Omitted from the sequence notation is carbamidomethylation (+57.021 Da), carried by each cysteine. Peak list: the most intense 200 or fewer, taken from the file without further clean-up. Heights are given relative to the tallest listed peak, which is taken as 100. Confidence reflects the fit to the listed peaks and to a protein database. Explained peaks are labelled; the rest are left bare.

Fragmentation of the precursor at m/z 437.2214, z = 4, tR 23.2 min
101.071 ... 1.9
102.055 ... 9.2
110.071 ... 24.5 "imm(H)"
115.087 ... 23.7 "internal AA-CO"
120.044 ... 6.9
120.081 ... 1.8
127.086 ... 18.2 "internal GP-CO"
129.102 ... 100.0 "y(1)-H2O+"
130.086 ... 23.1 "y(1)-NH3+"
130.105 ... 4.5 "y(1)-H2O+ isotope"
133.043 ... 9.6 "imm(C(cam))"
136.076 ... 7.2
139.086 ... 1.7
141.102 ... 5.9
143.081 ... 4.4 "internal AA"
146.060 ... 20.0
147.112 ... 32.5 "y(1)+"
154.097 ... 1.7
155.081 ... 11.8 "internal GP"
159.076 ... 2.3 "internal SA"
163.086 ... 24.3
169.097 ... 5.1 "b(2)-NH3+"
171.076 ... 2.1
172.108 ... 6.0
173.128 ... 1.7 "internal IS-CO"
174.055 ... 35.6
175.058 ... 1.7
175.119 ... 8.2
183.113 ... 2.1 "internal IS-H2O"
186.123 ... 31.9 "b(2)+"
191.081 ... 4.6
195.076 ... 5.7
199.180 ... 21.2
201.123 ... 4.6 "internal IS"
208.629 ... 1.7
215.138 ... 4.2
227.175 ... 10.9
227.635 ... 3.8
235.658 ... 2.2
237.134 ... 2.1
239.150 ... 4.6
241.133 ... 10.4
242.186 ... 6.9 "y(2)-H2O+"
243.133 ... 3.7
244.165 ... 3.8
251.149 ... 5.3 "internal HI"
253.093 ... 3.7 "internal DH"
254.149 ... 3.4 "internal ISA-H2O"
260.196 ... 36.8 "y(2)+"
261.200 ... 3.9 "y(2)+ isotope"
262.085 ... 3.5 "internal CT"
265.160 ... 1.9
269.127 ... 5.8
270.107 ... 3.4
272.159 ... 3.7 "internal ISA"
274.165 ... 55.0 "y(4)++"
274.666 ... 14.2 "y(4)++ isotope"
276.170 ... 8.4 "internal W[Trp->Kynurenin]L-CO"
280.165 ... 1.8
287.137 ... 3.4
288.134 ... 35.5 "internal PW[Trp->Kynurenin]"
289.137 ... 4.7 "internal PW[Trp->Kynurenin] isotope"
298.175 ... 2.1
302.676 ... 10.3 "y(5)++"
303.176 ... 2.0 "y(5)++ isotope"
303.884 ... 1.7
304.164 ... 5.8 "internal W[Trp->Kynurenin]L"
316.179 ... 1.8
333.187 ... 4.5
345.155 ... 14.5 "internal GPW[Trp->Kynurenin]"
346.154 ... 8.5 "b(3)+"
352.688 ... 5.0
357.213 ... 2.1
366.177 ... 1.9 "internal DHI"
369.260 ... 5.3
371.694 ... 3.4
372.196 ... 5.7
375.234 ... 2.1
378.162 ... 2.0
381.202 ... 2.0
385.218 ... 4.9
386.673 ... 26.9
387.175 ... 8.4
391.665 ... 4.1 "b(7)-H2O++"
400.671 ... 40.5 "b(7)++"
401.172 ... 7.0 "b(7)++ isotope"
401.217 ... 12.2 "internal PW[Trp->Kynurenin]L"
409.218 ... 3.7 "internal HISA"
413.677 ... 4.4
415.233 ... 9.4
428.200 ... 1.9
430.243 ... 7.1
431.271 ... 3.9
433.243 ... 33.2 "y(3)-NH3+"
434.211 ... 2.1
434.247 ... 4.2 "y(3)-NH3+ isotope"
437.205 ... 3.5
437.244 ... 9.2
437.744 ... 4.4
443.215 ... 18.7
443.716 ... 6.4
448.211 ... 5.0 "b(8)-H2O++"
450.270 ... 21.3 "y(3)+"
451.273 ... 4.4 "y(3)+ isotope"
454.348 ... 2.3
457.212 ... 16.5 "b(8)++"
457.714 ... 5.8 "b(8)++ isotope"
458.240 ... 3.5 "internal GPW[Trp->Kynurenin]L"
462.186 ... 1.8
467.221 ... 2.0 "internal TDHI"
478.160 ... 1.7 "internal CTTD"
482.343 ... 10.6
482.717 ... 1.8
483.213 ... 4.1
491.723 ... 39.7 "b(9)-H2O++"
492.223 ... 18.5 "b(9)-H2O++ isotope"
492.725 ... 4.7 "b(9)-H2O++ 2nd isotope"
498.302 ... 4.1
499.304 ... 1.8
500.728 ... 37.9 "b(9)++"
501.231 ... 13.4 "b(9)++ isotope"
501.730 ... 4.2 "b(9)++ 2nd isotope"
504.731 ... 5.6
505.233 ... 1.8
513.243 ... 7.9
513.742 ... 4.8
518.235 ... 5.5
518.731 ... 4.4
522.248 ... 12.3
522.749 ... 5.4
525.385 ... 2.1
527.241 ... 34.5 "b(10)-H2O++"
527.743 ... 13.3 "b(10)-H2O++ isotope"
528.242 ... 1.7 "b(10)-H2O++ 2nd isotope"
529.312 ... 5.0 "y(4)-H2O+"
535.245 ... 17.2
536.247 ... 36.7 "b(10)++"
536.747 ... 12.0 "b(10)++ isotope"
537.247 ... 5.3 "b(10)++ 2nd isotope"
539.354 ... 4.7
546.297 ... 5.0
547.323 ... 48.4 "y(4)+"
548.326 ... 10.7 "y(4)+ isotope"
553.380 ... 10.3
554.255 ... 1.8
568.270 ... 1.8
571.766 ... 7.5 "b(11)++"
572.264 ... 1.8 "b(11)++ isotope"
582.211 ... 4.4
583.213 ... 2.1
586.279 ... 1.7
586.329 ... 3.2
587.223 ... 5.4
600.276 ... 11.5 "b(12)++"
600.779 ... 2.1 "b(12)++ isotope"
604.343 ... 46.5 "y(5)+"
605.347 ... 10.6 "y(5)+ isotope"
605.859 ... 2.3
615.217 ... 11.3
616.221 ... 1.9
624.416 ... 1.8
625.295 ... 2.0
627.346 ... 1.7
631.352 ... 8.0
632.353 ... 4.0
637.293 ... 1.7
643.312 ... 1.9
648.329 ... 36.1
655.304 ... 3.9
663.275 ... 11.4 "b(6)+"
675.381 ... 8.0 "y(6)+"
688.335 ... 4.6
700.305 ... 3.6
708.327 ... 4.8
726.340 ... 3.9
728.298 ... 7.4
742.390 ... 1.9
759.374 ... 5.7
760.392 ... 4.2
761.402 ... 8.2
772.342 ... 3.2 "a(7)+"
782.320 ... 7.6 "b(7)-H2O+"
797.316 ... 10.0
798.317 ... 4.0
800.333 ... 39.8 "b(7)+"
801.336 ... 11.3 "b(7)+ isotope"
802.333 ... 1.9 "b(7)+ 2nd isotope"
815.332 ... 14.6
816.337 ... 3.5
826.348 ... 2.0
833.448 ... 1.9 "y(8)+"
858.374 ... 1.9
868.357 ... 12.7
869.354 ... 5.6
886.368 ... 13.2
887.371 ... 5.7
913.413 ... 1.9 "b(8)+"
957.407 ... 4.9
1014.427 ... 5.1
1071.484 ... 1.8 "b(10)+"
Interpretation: GKCTTDHISAAGPW[Trp->Kynurenin]LK
Certainty: highly likely, 90%
Mods: oxidation to kynurenine on W14
Formula: C75H120N22O24S
Explained intensity: 62%
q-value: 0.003
Protein: Aconitate hydratase, mitochondrial (ACO2, Q99798)
Position in protein: 590-605
Species: Homo sapiens

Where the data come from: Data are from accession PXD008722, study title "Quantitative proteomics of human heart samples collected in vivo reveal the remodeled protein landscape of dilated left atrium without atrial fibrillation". The sample was prepared from Homo sapiens. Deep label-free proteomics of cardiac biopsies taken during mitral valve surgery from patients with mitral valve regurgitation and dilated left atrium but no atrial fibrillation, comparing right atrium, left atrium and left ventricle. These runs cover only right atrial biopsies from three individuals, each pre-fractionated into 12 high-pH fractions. Sample conditions: material: right atrium biopsy; clinical group: mitral valve regurgitation; fraction: 11. Peptides were produced with trypsin as the protease. Measured on Q Exactive (HCD).